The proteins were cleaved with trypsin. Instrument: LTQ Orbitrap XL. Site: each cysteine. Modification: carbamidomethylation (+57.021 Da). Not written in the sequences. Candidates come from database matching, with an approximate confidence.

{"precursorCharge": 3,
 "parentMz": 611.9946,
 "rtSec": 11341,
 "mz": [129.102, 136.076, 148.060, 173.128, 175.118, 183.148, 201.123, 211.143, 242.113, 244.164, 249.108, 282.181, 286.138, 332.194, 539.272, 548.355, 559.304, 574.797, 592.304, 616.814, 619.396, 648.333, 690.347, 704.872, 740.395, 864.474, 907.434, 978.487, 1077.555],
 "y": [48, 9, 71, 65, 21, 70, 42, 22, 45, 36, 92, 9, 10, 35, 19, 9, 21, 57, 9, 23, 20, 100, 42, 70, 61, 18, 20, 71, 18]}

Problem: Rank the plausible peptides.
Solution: SGPLALFAVADTVKDSSR
Match confidence: 99%
Not ruled out: nothing close

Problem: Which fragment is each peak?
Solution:
648.333 y12++
978.487 y9
183.148 int PL-CO
704.872 y13++
173.128 int TV-CO
740.395 y14++
574.797 y11++
242.113 b3
201.123 int TV
332.194 int ALF
211.143 int PL
175.118 y1
907.434 y8
539.272 y10++
1077.555 y10
286.138 int VAD
282.181 int PLA
592.304 y5

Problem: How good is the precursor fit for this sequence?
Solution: With a calculated m/z of 611.9950, the error comes to -0.7 ppm.